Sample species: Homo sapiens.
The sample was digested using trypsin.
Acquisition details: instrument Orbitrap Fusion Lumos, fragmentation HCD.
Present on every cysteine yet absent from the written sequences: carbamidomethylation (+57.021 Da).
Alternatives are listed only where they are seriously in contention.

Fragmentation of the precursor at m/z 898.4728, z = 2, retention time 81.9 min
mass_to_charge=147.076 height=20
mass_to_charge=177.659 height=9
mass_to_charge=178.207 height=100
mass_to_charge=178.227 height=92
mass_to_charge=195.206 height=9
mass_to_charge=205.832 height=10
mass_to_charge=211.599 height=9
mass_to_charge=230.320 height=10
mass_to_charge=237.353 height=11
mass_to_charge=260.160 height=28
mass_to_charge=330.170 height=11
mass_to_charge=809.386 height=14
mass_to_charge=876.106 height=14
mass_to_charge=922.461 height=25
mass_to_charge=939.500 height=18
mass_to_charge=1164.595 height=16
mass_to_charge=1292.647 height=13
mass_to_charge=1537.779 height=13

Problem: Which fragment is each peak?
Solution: 260.160: y2 | 922.461: b8 | 147.076: y1 | 1164.595: b9 | 809.386: b7 | 1292.647: b10 | 330.170: b3

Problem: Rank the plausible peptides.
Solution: DTILHDNLK(gg)QLMLQ [99%]

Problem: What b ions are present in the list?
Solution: b3, b7, b8, b9 and b10.

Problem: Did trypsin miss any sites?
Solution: There are none.

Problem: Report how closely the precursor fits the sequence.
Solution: Calculated m/z 898.4722 implies an error of +0.7 ppm.

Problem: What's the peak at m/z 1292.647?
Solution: The ion observed at m/z 1292.647 is b10. It represents the first 10 residues (DTILHDNLKQ), charge 1+.